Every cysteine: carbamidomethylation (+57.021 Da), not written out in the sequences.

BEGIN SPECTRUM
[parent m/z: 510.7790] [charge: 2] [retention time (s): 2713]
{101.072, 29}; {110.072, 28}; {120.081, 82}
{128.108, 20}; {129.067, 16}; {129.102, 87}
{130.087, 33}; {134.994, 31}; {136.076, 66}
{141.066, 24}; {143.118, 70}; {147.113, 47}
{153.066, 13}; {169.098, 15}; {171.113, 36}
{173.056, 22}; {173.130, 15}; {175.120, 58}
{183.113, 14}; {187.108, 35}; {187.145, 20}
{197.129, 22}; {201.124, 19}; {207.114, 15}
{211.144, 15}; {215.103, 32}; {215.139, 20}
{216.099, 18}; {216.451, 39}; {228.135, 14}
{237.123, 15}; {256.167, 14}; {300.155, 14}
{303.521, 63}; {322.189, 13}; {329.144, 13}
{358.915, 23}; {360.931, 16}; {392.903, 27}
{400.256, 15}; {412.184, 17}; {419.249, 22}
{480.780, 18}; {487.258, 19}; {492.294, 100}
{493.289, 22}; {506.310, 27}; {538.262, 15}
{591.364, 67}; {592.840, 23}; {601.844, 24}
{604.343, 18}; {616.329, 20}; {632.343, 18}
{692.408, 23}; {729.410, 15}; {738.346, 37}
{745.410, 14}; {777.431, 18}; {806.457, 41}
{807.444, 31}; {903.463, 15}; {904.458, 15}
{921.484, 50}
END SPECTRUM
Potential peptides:
1) VDNTVGIFR, 99%
Elemental formula: C45H73N13O14
Theoretical neutral mass: 1019.5400 Da
Precursor mass error: +3.4 ppm
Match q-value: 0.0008
Residues the ladder does not order: G6-I7
Fragment assignments:
  120.081 immonium F
  175.120 y1
  187.108 a2
  215.103 b2
  322.189 y2
  329.144 b3
  412.184 b4-H2O
  492.294 y4
  591.364 y5
  692.408 y6
  806.457 y7
  903.463 y8-H2O
  904.458 y8-NH3
  921.484 y8

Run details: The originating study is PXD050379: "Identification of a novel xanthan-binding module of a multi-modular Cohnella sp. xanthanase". In terms of species, the sample is from Cohnella sp. Sample conditions: strain: 56 VKM B-36720; genome: JAZDQE000000000; material: culture supernatant (secretome); extract: in-gel tryptic digest. Protein digestion was performed with trypsin. The mass spectrometer used was Q Exactive HF, with HCD as the fragmentation method.